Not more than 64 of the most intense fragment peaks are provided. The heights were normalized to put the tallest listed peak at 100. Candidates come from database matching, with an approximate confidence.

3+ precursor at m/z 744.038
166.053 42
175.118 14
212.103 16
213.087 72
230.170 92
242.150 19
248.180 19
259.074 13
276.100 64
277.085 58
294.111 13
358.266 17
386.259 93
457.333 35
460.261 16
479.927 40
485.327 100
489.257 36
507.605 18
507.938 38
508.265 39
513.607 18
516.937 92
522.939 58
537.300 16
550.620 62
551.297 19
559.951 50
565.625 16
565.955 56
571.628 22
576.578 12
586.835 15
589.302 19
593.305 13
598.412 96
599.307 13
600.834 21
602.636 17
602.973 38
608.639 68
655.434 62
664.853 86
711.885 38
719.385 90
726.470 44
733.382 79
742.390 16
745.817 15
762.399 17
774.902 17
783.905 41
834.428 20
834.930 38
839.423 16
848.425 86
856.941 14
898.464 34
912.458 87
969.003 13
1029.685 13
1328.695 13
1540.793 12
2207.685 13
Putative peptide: [+229.1629]-TEELNREVAGHTEQLQM[+15.9949]
Confidence in the match: confident, 99%
Modifications: a TMT 6/10/11-plex tag on the N-terminus and oxidation on M17
Molecular formula: C89[13C]4H153N26[15N]O34S
Matched intensity: 30%
Backbone bonds with an ion: 9 of 16
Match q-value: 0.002
Observed mass: 2229.092 Da
Peptide ends: one end was not made by the enzyme
Order not shown by the fragments: T1-E2, L4-G10
Peak annotations:
166.053,y1
294.111,y2
460.261,b2
589.302,b3
1328.695,b10
664.853,b10^2
733.382,b11^2
783.905,b12^2
848.425,b13^2
912.458,b14^2
969.003,b15^2
276.100,y2-18
277.085,y2-17
774.902,b12-18^2
839.423,b13-18^2
230.170,cleaved tag

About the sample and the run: Sampled organism(s): Homo sapiens. Enzyme: trypsin. MS instrument: Q Exactive | fragmentation: HCD.